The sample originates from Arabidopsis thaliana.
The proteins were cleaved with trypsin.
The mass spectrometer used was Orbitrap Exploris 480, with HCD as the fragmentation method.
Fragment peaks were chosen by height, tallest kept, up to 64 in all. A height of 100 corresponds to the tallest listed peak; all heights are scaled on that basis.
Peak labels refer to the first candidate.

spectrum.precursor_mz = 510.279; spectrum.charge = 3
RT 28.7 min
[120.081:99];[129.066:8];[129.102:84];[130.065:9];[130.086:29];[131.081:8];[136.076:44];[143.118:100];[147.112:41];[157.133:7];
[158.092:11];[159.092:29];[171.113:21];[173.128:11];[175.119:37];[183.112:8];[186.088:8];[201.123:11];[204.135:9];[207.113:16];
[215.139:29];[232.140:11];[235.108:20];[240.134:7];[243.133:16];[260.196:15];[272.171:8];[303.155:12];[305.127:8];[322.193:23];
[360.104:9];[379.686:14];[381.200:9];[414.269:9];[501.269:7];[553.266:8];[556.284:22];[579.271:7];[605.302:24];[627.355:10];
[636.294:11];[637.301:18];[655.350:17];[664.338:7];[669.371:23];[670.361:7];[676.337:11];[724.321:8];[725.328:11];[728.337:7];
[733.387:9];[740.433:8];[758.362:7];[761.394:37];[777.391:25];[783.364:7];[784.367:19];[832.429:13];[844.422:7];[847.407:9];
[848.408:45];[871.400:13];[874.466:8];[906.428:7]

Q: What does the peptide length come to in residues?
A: The peptide is 13 residues long.

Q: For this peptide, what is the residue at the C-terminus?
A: R = arginine.

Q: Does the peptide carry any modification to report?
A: None.

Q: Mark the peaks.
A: y1 +R at 175.119, y2 +P at 272.171, y4 +QT at 501.269, y5 +Y at 664.338, y6 +P at 761.394, y6++ at 381.200, y7 +L at 874.466, b5 at 556.284, b6 +V at 655.350, y1-NH3 at 158.092, a6 at 627.355, immonium Y at 136.076

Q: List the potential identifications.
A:
#1 RPSNTVLPYQTPR (very high)

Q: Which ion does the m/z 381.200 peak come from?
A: m/z: 381.200 | Ion: y6++ | Description: the last 6 residues (PYQTPR), charge 2+